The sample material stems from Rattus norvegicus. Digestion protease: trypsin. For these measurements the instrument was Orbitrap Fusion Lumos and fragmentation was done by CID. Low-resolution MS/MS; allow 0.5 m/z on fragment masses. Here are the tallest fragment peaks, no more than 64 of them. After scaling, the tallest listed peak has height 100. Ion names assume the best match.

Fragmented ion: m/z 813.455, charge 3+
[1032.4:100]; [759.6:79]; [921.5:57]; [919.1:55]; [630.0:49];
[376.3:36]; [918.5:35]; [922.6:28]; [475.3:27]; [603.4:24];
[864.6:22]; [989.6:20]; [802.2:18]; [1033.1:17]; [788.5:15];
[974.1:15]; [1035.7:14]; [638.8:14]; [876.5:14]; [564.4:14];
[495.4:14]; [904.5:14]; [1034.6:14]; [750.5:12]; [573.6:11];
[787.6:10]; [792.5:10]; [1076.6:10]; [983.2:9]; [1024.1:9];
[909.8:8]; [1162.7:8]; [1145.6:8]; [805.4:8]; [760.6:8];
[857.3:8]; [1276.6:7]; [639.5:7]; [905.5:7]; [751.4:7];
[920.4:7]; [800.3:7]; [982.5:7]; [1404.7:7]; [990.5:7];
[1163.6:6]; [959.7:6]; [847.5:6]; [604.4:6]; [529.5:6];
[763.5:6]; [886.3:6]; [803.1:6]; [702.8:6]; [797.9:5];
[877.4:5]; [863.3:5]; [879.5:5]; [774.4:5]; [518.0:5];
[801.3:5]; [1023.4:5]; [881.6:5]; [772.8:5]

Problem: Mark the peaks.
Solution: 376.3 -> y1 | 475.3 -> y2 | 495.4 -> b6²⁺ | 518.0 -> y7²⁺ | 573.6 -> b8-H2O²⁺ or y8-NH3²⁺ | 603.4 -> y3 | 604.4 -> y3+i | 630.0 -> b9-H2O²⁺ | 638.8 -> b9²⁺ or y9²⁺ | 702.8 -> b10²⁺ | 750.5 -> y4 | 751.4 -> y4+i | 759.6 -> b11²⁺ | 763.5 -> b4 | 847.5 -> y5-NH3 | 864.6 -> y5 | 876.5 -> b5 | 877.4 -> b5+i | 904.5 -> y6-NH3 | 905.5 -> y6-NH3+i | 918.5 -> b14²⁺ | 921.5 -> y6 | 922.6 -> y6+i | 982.5 -> b15²⁺ | 983.2 -> y15²⁺ | 989.6 -> b6 | 990.5 -> b6+i | 1032.4 -> b16²⁺ | 1034.6 -> y7 | 1076.6 -> b7 | 1145.6 -> b8-H2O or y8-NH3 | 1162.7 -> y8 | 1163.6 -> b8 | 1276.6 -> b9 | 1404.7 -> b10

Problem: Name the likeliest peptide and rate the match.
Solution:
1. (tmt)-IMC(cam)EILSSLQIGNFQVK(tmt)	confident